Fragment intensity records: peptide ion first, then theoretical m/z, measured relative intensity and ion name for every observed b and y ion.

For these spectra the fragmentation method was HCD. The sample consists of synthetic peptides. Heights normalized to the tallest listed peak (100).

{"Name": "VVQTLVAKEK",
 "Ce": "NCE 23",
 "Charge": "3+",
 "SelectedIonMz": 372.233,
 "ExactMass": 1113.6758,
 "data": [[147.113, 12.1, "y1+"], [199.144, 47.2, "b2+"], [238.147, 2.6, "y4++"], [276.155, 9.3, "y2+"], [287.682, 7.0, "y5++"], [327.203, 5.9, "b3+"], [394.747, 16.6, "y7++"], [404.250, 15.2, "y3+"], [428.250, 15.0, "b4+"], [458.777, 94.3, "y8++"], [475.287, 70.8, "y4+"], [508.311, 100.0, "y9++"], [541.334, 7.0, "b5+"], [574.356, 61.4, "y5+"], [687.440, 37.7, "y6+"], [788.488, 66.5, "y7+"]]}

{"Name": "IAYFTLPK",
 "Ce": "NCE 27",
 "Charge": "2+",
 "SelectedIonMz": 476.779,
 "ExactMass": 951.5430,
 "data": [[147.113, 2.1, "y1+"], [185.128, 48.0, "b2+"], [244.166, 40.7, "y2+"], [348.192, 4.3, "b3+"], [357.250, 6.3, "y3+"], [384.718, 8.1, "y6++"], [420.237, 0.4, "y7++"], [458.297, 14.2, "y4+"], [495.260, 0.4, "b4+"], [596.308, 3.6, "b5+"], [605.366, 26.9, "y5+"], [709.392, 0.3, "b6+"], [768.429, 100.0, "y6+"], [806.445, 0.3, "b7+"], [839.466, 59.6, "y7+"]]}

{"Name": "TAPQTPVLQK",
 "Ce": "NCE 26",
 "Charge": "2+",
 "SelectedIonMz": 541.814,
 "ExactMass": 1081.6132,
 "data": [[147.113, 3.0, "y1+"], [173.092, 5.7, "b2+"], [275.171, 0.9, "y2+"], [388.255, 0.9, "y3+"], [455.771, 100.0, "y8++"], [491.290, 1.6, "y9++"], [584.377, 4.5, "y5+"], [685.424, 7.2, "y6+"], [813.483, 1.7, "y7+"], [910.536, 11.4, "y8+"]]}

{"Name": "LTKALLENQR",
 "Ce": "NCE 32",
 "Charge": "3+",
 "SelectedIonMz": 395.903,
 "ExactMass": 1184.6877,
 "data": [[175.119, 28.3, "y1+"], [215.139, 10.3, "b2+"], [264.181, 0.8, "b5++"], [303.178, 22.3, "y2+"], [330.177, 0.9, "y5++"], [343.234, 5.3, "b3+"], [414.271, 27.7, "b4+"], [417.220, 85.1, "y3+"], [442.266, 4.0, "b8++"], [486.285, 7.9, "y8++"], [527.355, 24.5, "b5+"], [536.809, 3.9, "y9++"], [546.263, 100.0, "y4+"], [640.439, 4.2, "b6+"], [659.347, 39.7, "y5+"], [769.482, 0.5, "b7+"], [772.431, 33.4, "y6+"], [843.468, 71.7, "y7+"], [971.563, 0.5, "y8+"]]}

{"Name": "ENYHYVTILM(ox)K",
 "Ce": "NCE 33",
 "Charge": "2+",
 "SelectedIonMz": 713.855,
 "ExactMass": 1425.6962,
 "data": [[147.113, 55.9, "y1+"], [244.093, 58.5, "b2+"], [294.148, 100.0, "y2+"], [407.156, 9.9, "b3+"], [407.232, 52.4, "y3+"], [454.201, 5.1, "b7++"], [510.781, 38.2, "y8++"], [520.316, 13.0, "y4+"], [544.215, 54.3, "b4+"], [567.285, 3.0, "b9++"], [592.313, 12.8, "y9++"], [621.364, 28.4, "y5+"], [649.334, 10.8, "y10++"], [707.278, 55.7, "b5+"], [720.432, 30.2, "y6+"], [806.347, 46.9, "b6+"], [883.496, 48.3, "y7+"], [907.394, 41.9, "b7+"], [1020.479, 42.1, "b8+"], [1133.563, 27.1, "b9+"], [1183.618, 5.3, "y9+"], [1280.598, 5.0, "b10+"]]}

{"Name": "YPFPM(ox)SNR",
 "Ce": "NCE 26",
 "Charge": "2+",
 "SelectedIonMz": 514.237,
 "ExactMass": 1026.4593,
 "data": [[175.119, 1.9, "y1+"], [261.123, 38.5, "b2+"], [289.162, 0.4, "y2+"], [310.645, 25.1, "y5++"], [376.194, 2.1, "y3+"], [384.179, 53.6, "y6++"], [408.192, 30.2, "b3+"], [432.705, 100.0, "y7++"], [523.229, 3.9, "y4+"], [620.282, 98.9, "y5+"], [652.280, 1.5, "b5+"], [767.350, 43.4, "y6+"], [853.355, 0.7, "b7+"], [864.403, 13.5, "y7+"]]}

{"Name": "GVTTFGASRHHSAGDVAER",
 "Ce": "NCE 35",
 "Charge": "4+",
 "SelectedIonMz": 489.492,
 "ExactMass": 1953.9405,
 "data": [[157.097, 80.8, "b2+"], [175.119, 41.9, "y1+"], [258.145, 25.2, "b3+"], [375.199, 13.6, "y3+"], [441.217, 24.0, "y12+++"], [471.225, 16.8, "y9++"], [474.267, 42.0, "y4+"], [483.903, 40.8, "y14+++"], [532.926, 49.7, "y15+++"], [539.755, 14.6, "y10++"], [551.269, 15.3, "b17+++"], [563.282, 64.3, "b6+"], [566.608, 24.4, "y16+++"], [594.284, 40.1, "b18+++"], [600.291, 73.0, "y17+++"], [617.805, 15.6, "y11++"], [646.315, 36.3, "y6+"], [661.321, 20.1, "y12++"], [696.840, 25.3, "y13++"], [717.353, 27.5, "y7+"], [725.351, 100.0, "y14++"], [798.885, 83.1, "y15++"], [804.385, 34.7, "y8+"]]}

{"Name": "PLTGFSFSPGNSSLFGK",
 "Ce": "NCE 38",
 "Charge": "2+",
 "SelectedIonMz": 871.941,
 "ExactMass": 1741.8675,
 "data": [[147.113, 26.5, "y1+"], [204.134, 55.5, "y2+"], [211.144, 100.0, "b2+"], [312.192, 34.0, "b3+"], [351.203, 77.7, "y3+"], [369.213, 27.5, "b4+"], [464.287, 21.4, "y4+"], [516.282, 7.1, "b5+"], [551.319, 18.2, "y5+"], [603.314, 10.2, "b6+"], [614.304, 3.2, "y12++"], [638.351, 18.1, "y6+"], [752.394, 9.6, "y7+"], [809.415, 8.8, "y8+"], [906.468, 68.9, "y9+"], [993.500, 20.8, "y10+"], [1140.568, 5.7, "y11+"], [1227.600, 9.1, "y12+"], [1374.669, 5.9, "y13+"]]}

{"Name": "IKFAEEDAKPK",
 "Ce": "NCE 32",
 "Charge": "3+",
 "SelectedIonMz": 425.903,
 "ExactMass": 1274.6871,
 "data": [[147.113, 15.5, "y1+"], [222.152, 18.5, "y4++"], [242.186, 12.8, "b2+"], [244.166, 100.0, "y2+"], [279.666, 4.3, "y5++"], [295.171, 1.1, "b5++"], [344.187, 1.2, "y6++"], [359.692, 0.5, "b6++"], [372.261, 15.9, "y3+"], [389.255, 7.1, "b3+"], [408.709, 4.1, "y7++"], [443.298, 23.1, "y4+"], [444.227, 13.1, "y8++"], [460.292, 1.8, "b4+"], [517.761, 13.9, "y9++"], [558.325, 26.0, "y5+"], [581.809, 19.4, "y10++"], [687.367, 23.4, "y6+"], [718.377, 1.2, "b6+"], [816.410, 27.4, "y7+"], [833.404, 2.6, "b7+"], [887.447, 22.2, "y8+"], [1034.515, 5.8, "y9+"]]}

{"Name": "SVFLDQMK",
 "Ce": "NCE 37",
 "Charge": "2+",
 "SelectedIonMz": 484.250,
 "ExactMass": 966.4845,
 "data": [[147.113, 65.3, "y1+"], [187.108, 60.7, "b2+"], [278.153, 56.1, "y2+"], [406.212, 28.5, "y3+"], [521.239, 89.5, "y4+"], [634.323, 56.8, "y5+"], [781.391, 100.0, "y6+"]]}

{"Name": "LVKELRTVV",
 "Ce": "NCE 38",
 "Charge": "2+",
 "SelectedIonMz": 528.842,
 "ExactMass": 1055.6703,
 "data": [[118.086, 4.5, "y1+"], [213.160, 8.3, "b2+"], [217.155, 1.3, "y2+"], [370.245, 0.8, "b6++"], [422.766, 23.5, "y7++"], [470.297, 6.6, "b4+"], [470.303, 6.6, "b8++"], [472.300, 4.3, "y8++"], [474.303, 6.6, "y4+"], [587.388, 45.4, "y5+"], [716.430, 80.7, "y6+"], [840.530, 1.6, "b7+"], [844.525, 100.0, "y7+"], [939.599, 0.8, "b8+"], [943.594, 14.3, "y8+"]]}

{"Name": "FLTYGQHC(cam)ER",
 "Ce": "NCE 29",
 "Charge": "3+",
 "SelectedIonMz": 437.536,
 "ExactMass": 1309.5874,
 "data": [[175.119, 17.3, "y1+"], [261.160, 17.0, "b2+"], [301.129, 18.2, "y4++"], [304.162, 8.8, "y2+"], [365.158, 3.0, "y5++"], [393.669, 53.4, "y6++"], [464.192, 35.6, "y3+"], [475.201, 67.6, "y7++"], [525.725, 85.2, "y8++"], [582.267, 12.1, "y9++"], [601.251, 61.8, "y4+"], [729.310, 12.6, "y5+"], [786.331, 100.0, "y6+"], [949.394, 15.6, "y7+"]]}

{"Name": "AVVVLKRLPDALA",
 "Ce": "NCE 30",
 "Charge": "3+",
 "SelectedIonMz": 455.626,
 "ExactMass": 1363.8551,
 "data": [[171.113, 100.0, "b2+"], [203.139, 22.3, "y2+"], [270.181, 76.3, "b3+"], [369.250, 34.1, "b4+"], [498.814, 12.8, "y9++"], [546.350, 46.9, "b10++"], [548.348, 20.5, "y10++"], [581.869, 35.0, "b11++"], [597.882, 84.5, "y11++"], [638.411, 8.0, "b12++"], [647.416, 9.6, "y12++"], [755.441, 8.5, "y7+"], [879.614, 8.5, "b8+"], [996.620, 15.5, "y9+"]]}